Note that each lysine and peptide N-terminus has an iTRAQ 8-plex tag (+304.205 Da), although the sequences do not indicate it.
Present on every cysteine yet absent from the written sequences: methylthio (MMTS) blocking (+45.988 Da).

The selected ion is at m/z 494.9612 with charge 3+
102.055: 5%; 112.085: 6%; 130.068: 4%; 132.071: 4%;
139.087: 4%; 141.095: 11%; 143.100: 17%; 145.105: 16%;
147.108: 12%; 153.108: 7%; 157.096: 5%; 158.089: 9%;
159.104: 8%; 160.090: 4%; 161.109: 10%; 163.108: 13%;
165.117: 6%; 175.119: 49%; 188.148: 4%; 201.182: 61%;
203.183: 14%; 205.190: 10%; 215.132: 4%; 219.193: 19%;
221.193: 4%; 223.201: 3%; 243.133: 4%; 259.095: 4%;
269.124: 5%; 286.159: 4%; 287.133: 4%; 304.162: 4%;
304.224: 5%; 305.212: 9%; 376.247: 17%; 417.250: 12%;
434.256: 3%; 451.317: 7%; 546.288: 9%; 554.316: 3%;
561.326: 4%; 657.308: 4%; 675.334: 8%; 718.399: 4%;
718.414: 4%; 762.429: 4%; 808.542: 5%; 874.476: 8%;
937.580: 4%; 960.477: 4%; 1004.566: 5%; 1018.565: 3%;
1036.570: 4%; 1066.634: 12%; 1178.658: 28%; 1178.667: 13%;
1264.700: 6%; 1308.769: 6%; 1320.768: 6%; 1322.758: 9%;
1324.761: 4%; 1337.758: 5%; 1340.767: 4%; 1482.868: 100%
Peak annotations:
175.119: y1
304.162: y2
417.250: y3
546.288: y4
675.334: y5
554.316: y6 2+
376.247: b1
808.542: b2
937.580: b3
1066.634: b4
1308.769: b6
287.133: y2-NH3
657.308: y5-H2O
1482.868: p
102.055: imm(E)
112.085: imm(R-NH3)
305.212: tag ion
Best hit: AKEELER - 99%
PTMs: only the fixed ones
Elemental formula: C50[13C]14H111N17[15N]2O20
Calculated monoisotopic mass: 1481.8663 Da
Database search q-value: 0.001
Neutral mass: 1481.862 Da

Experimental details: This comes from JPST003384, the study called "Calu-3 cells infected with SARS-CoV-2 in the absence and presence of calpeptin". organism=Homo sapiens. Sample details: strain: Calu-3; material: cells. The digesting enzyme was trypsin. Source instrument: TripleTOF 5600.